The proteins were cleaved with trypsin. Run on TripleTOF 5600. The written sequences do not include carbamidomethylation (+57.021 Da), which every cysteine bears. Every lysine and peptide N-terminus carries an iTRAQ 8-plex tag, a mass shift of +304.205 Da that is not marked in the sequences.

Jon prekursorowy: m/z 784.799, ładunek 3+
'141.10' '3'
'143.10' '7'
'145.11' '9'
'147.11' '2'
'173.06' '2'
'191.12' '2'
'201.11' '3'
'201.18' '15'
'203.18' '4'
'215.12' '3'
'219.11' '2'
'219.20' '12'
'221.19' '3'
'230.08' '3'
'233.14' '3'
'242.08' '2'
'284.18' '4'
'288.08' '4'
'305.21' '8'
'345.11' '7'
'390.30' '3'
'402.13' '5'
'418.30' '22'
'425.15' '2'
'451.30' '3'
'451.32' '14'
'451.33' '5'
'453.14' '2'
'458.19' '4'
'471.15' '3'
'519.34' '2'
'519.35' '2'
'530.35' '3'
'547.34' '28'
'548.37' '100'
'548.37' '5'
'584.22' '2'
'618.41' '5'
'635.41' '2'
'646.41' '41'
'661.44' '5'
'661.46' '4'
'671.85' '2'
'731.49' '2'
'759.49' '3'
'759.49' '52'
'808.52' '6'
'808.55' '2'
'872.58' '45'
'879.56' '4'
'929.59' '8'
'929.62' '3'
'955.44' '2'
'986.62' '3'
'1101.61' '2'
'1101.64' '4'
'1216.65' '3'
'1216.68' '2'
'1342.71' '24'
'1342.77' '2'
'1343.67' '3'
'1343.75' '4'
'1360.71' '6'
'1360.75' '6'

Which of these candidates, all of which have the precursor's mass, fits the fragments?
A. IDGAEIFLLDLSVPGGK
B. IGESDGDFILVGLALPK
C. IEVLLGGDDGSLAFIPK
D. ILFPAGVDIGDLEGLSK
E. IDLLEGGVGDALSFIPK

Candidate C, IEVLLGGDDGSLAFIPK. b and y ions that find a matching peak: 2 for A, 4 for B, 15 for C, 2 for D and 8 for E.

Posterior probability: 99%
Fragment ions:
- y(2), 548.37
- b(4), 759.49
- b(5), 872.58
- b(3), 646.41
- b(2), 547.34
- b(11)-H2O, 1342.71
- b(1), 418.30
- y(1), 451.32
- cleaved tag, 305.21
- b(6), 929.59
- internal GGDD, 345.11
- b(11), 1360.71
- y(4), 808.52
- a(3), 618.41
- y(3), 661.46
- b(8), 1101.64
- y(5), 879.56
- internal GDD, 288.08
- b(7), 986.62
- a(1), 390.30
- b(9), 1216.68
- internal AF-CO, 191.12
- a(2), 519.34
- a(4), 731.49
- internal AF, 219.11